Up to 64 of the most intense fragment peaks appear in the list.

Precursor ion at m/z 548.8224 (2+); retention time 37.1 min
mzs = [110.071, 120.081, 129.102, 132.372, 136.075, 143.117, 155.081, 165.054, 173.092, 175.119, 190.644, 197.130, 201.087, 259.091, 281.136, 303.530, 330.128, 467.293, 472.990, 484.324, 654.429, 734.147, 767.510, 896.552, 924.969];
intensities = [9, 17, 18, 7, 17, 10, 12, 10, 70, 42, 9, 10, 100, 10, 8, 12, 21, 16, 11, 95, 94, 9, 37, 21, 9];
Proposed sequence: AEELGIPIVR (confidence 0.99)
Modified residues: none; Molecular formula: C49H85N13O15; Calculated monoisotopic mass: 1095.6288 Da; Explained intensity: 75%; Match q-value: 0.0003; Neutral mass: 1095.630 Da; Stretches of unproven order: A1-E2, G5-I6, P7-V9
Identified fragments:
175.119: y1
484.324: y4
654.429: y6
767.510: y7
896.552: y8
201.087: b2
330.128: b3
467.293: y4-NH3
173.092: a2
259.091: internal EE

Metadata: Biological source: Pyrococcus furiosus. The sample: material: His-tag affinity eluate from cell lysate; genotype: His-tagged rpoD (RNA polymerase subunit D); treatment: pulldown bait: His-tagged RNA polymerase; time: 12 hours growth; medium: half-strength SME with yeast extract, peptone, pyruvate; setting: 95 °C, anaerobic. The protein sample was treated with trypsin for digestion. Source instrument: Q Exactive HF.